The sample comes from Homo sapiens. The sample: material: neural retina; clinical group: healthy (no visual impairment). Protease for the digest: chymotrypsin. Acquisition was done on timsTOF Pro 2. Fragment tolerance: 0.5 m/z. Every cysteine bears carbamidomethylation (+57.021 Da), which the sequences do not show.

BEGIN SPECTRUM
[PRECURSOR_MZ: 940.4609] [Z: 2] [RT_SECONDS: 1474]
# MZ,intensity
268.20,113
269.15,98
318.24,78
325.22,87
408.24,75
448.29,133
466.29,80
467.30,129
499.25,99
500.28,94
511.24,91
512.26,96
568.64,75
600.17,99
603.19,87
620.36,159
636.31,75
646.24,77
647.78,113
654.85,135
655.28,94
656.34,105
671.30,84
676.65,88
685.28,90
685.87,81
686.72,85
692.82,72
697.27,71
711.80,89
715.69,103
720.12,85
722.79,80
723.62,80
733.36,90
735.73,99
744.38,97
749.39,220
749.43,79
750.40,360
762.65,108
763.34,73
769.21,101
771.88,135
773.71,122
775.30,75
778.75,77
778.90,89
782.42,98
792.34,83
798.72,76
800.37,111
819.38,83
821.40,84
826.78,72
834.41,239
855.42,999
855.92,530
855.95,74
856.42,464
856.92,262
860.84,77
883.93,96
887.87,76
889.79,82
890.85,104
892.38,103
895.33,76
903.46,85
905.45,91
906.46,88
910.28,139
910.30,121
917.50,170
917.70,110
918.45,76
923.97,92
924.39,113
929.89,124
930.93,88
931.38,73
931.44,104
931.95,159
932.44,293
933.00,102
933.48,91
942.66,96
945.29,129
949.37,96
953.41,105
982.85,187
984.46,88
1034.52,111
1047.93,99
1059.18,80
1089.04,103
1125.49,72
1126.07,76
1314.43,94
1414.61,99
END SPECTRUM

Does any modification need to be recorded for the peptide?
No, nothing to report.

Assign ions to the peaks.
834.41 y7, 905.45 y8 +A, 1034.52 y9 +E, 1414.61 y13, 855.42 y16++ +PPT, 883.93 y17++ +G, 268.20 b3 +LGP, 466.29 b5 +PT, 620.36 b7 +PG, 749.39 b8 +E, 448.29 b5-H2O, 1125.49 b12-H2O, 931.44 precursor-H2O++

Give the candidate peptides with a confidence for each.
LGPPTPGEPEAPAQDRTF
Chance of being right: 99%

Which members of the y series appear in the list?
y7, y8, y9, y13, y16 and y17.

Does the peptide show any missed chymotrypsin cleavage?
1 (after L1).

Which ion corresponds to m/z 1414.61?
You are looking at y13 at m/z 1414.61, which corresponds to the last 13 residues (PGEPEAPAQDRTF), charge 1+.